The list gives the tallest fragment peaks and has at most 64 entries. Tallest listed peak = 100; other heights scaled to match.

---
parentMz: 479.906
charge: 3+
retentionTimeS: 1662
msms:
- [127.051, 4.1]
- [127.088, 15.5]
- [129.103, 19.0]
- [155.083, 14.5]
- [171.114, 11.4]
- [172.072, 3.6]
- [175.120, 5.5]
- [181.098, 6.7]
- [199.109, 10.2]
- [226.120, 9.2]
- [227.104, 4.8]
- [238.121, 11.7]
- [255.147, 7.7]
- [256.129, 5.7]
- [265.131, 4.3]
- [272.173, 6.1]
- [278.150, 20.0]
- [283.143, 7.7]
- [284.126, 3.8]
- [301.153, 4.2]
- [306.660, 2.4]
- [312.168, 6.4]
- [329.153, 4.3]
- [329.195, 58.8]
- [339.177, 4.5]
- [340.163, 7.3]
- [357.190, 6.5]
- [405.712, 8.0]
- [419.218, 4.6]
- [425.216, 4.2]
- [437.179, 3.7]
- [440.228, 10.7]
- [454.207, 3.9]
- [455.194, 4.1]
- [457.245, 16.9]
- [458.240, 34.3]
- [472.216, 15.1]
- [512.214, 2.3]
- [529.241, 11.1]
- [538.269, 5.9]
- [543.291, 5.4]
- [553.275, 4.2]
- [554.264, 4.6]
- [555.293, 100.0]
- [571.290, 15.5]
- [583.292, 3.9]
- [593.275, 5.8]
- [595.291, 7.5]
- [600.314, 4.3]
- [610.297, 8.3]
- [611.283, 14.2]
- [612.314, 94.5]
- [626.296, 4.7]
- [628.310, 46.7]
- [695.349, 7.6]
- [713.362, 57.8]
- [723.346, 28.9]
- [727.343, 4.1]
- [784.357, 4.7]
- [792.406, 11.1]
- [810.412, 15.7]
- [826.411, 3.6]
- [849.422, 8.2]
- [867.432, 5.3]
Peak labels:
mz,ion
175.12,y1 +R
272.17,y2 +P
329.20,y3 +G
458.24,y4 +E
555.29,y5 +P
278.15,y5^2+
612.31,y6 +G
306.66,y6^2+
713.36,y7 +T
810.41,y8 +P
405.71,y8^2+
867.43,y9 +G
172.07,b2 +GN
357.19,b4 +KG
472.22,b5 +D
571.29,b6 +V
628.31,b7 +G
826.41,b9 +PT
255.15,y2-NH3
312.17,y3-NH3
440.23,y4-H2O
538.27,y5-NH3
595.29,y6-NH3
695.35,y7-H2O
792.41,y8-H2O
849.42,y9-H2O
425.22,y9-H2O^2+
283.14,b3-NH3
339.18,b4-H2O
340.16,b4-NH3
454.21,b5-H2O
455.19,b5-NH3
553.28,b6-H2O
554.26,b6-NH3
610.30,b7-H2O
611.28,b7-NH3
543.29,a6
600.31,a7
127.09,internal GP-CO
155.08,internal GP
171.11,internal PT-CO
181.10,internal PT-H2O
199.11,internal PT
227.10,internal PE
238.12,internal GPT-H2O
256.13,internal GPT
284.13,internal GPE
301.15,internal KGD
ID: GNKGDVGPTGPEGPR
Confidence in the match: very strong, 99%
Also possible: none in contention
Mods: none
Intensity explained: 85%
Precursor neutral mass: 1436.696 Da
Order not shown by the fragments: G1-N2, K3-G4

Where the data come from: Sample species: Homo sapiens. Protein cleavage by trypsin. The fragments were produced by HCD.